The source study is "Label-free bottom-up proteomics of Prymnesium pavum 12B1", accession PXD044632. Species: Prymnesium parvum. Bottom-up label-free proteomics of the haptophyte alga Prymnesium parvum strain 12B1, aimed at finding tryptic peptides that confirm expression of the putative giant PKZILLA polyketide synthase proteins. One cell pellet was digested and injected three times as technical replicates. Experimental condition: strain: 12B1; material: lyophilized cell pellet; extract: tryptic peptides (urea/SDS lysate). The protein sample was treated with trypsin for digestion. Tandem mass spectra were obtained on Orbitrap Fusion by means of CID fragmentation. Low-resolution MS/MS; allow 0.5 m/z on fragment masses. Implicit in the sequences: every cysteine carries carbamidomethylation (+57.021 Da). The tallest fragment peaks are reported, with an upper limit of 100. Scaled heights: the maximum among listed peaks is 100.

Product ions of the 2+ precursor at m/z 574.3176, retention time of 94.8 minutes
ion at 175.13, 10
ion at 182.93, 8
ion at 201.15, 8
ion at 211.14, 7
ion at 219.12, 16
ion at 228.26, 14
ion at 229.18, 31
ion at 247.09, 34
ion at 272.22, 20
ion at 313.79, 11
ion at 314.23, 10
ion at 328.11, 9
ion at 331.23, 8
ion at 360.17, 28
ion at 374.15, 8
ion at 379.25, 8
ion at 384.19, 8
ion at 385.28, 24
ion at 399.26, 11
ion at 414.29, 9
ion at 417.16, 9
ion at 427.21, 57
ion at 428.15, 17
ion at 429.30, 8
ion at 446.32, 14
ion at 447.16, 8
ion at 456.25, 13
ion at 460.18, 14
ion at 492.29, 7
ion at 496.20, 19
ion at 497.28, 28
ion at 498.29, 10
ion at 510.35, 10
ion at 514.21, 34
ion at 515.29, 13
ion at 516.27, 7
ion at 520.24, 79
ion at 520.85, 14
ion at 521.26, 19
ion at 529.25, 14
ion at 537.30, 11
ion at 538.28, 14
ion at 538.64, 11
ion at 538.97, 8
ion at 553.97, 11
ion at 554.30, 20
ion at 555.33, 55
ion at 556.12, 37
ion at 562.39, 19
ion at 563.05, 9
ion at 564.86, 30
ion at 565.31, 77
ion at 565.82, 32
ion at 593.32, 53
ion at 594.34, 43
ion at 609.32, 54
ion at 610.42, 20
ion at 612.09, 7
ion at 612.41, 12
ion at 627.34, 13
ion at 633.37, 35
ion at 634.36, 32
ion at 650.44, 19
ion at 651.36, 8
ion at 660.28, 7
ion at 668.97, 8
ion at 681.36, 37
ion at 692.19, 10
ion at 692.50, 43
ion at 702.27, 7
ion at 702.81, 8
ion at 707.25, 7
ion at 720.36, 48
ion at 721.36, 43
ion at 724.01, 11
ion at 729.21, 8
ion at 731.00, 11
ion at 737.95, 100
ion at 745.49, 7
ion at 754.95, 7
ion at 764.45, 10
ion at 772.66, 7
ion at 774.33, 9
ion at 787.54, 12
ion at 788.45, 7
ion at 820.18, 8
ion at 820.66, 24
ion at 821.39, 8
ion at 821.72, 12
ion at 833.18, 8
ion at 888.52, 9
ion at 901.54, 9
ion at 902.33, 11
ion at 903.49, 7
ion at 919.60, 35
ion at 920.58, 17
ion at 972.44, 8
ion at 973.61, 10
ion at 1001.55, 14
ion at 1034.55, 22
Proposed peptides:
- IDVQVFDALK (near certain)
Modifications: none | Calculated monoisotopic mass: 1146.6285 Da | Bond coverage: 9 of 9 | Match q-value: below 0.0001 | Source protein: Probable threonine--tRNA ligase, cytoplasmic (AB1Y20_004623, A0AB34IZL9) | Precursor neutral mass: 1146.621 Da | Residues the ladder does not order: none
Fragment ions:
| m/z | ion |
|---|---|
| 201.15 | a2 |
| 211.14 | b2-H2O |
| 229.18 | b2 |
| 314.23 | y3-NH3 |
| 328.11 | b3 |
| 331.23 | y3 |
| 446.32 | y4 |
| 456.25 | b4 |
| 537.30 | b5-H2O |
| 555.33 | b5 |
| 565.31 | p-H2O++ |
| 593.32 | y5 |
| 692.50 | y6 |
| 820.66 | y7 |
| 888.52 | b8 |
| 901.54 | y8-H2O |
| 919.60 | y8 |
| 920.58 | y8 isotope |
| 973.61 | a9 |
| 1001.55 | b9 |
| 1034.55 | y9 |